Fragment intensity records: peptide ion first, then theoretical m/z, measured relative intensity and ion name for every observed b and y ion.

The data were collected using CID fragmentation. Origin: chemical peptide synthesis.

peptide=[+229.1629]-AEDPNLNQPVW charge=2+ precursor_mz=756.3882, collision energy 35
[
304.166 200 y2
401.218 4399 y3
430.250 200 b2
529.277 700 y4
545.277 1100 b3
642.330 100 b4
643.320 900 y5
869.457 1800 b6
870.447 500 y7
967.500 200 y8
983.500 1800 b7
1082.526 100 y9
1111.558 9999 b8
1307.679 400 b10
]

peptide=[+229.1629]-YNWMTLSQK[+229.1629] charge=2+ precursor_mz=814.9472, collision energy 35
[
376.276 8036 y1
393.234 2744 b1
504.334 3725 y2
507.276 4314 b2
591.366 7255 y3
693.356 6469 b3
704.450 4314 y4
805.498 9999 y5
824.396 3137 b4
925.444 4118 b5
936.539 6664 y6
1038.528 3725 b6
1122.618 4509 y7
1125.560 2157 b7
1236.661 5883 y8
1253.619 1568 b8
]

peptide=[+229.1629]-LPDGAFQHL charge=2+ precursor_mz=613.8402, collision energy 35
[
269.161 2900 y2
343.254 2400 b1
397.219 200 y3
442.717 100 y8 2+
544.288 500 y4
548.293 6000 b8 2+
555.334 5400 b3
672.346 3200 y6
683.393 3000 b5
830.461 2500 b6
884.426 2700 y8
958.520 9999 b7
]

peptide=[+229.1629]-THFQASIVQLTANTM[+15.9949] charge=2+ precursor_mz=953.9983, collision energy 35
[
507.782 370 b7 2+
553.229 741 y5
557.316 741 b8 2+
615.345 741 b3
621.346 1852 b9 2+
666.313 370 y6
677.888 1482 b10 2+
728.411 1111 b11 2+
743.404 1111 b4
788.893 1482 y14 2+
794.371 741 y7
814.441 2593 b5
820.952 3332 b13 2+
871.475 9999 b14 2+
893.440 2221 y8
901.473 1111 b6
1014.557 1482 b7
1113.625 3332 b8
1241.684 1852 b9
1354.768 2221 b10
1455.816 1111 b11
1526.853 741 b12
]

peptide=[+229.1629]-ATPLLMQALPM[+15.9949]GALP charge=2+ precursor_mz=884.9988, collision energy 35
[
402.255 125 b2
601.301 2126 y6
714.385 375 y7
725.476 375 b5
785.423 125 y8
856.516 1375 b6
913.481 125 y9
984.575 625 b7
1055.612 750 b8
1168.696 9999 b9
1540.843 375 b13
]

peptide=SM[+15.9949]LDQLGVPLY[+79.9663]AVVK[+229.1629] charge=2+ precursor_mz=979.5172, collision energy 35
[
376.276 700 y1
463.186 200 b4
475.344 400 y2
549.812 100 y7 2+
574.413 200 y3
591.244 100 b5
645.450 300 y4
704.328 500 b6
748.428 100 y11 2+
761.350 300 b7
860.418 3200 b8
862.483 300 y13 2+
888.479 300 y5
936.001 200 y14 2+
957.471 400 b9
1001.563 100 y6
1070.555 100 b10
1098.616 9999 y7
1197.685 400 y8
1254.706 1999 y9
1313.585 200 b11
1367.790 400 y10
1483.690 200 b13
1582.759 400 b14
]

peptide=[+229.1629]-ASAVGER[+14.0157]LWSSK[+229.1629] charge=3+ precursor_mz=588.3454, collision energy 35
[
188.642 400 y1 2+
232.158 100 y2 2+
301.207 2199 b1
368.713 500 y4 2+
376.276 4199 y1
388.239 900 b2
425.255 300 y5 2+
457.766 4599 b7 2+
459.276 2400 b3
463.308 3899 y2
510.314 9101 y6 2+
514.309 2199 b8 2+
550.340 9999 y3
558.345 5297 b4
574.835 1100 y7 2+
603.346 1500 y8 2+
607.348 700 b9 2+
615.366 2400 b5
650.864 1100 b10 2+
652.880 2700 y9 2+
688.398 3000 y10 2+
694.380 3000 b11 2+
731.914 9901 y11 2+
736.419 6498 y4
744.409 6601 b6
849.503 3501 y5
914.526 200 b7
1019.620 1200 y6
1027.610 100 b8
1304.752 100 y9
]

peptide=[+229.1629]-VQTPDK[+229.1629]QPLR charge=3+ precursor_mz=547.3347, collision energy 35
[
175.119 500 y1
329.239 500 b1
385.256 300 y3
435.790 9999 y5 2+
457.297 500 b2
493.303 200 y6 2+
513.314 200 y4
558.345 500 b3
564.345 600 b6 2+
592.353 400 y8 2+
628.374 2700 b7 2+
655.398 200 b4
656.383 400 y9 2+
676.901 200 b8 2+
733.443 2800 b9 2+
770.425 3100 b5
870.572 100 y5
1082.652 100 y7
]

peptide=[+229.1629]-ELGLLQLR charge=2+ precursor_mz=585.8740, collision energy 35
[
175.119 1100 y1
288.203 500 y2
359.213 5200 b1
416.262 700 y3
472.297 2600 b2
529.346 3798 y4
642.402 9999 b4
699.451 4699 y6
755.486 6201 b5
812.535 6699 y7
883.545 7299 b6
996.629 3100 b7
]